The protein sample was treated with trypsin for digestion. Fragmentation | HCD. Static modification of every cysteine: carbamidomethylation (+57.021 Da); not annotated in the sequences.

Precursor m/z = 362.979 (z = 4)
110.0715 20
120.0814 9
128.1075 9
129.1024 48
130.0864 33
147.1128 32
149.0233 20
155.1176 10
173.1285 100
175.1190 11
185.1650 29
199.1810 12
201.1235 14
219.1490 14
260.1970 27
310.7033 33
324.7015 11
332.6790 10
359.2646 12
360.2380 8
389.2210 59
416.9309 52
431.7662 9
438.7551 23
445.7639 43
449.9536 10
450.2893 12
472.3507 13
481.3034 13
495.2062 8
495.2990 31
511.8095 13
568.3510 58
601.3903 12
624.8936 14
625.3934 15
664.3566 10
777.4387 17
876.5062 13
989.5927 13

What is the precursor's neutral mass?
1447.887 Da, from (m/z − 1.00728) × 4.

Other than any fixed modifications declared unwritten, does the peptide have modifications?
No, nothing to report.

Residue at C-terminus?
The residue is lysine (K).

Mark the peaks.
147.1128 y1+ | 260.1970 y2+ | 359.2646 y3+ | 472.3507 y4+ | 601.3903 y5+ | 511.8095 y8++ | 568.3510 y9++ | 624.8936 y10++ | 416.9309 y10+++ | 449.9536 y11+++ | 201.1235 b2+ | 129.1024 y1-H2O+ | 130.0864 y1-NH3+ | 173.1285 a2+ | 110.0715 immonium H | 450.2893 y11+++ 13C | 625.3934 y10++ 13C

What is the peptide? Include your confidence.
TVIIRQHEIVLK, 99%

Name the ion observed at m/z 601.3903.
m/z 601.3903 is due to y5+, that is, the last 5 residues (EIVLK), charge 1+.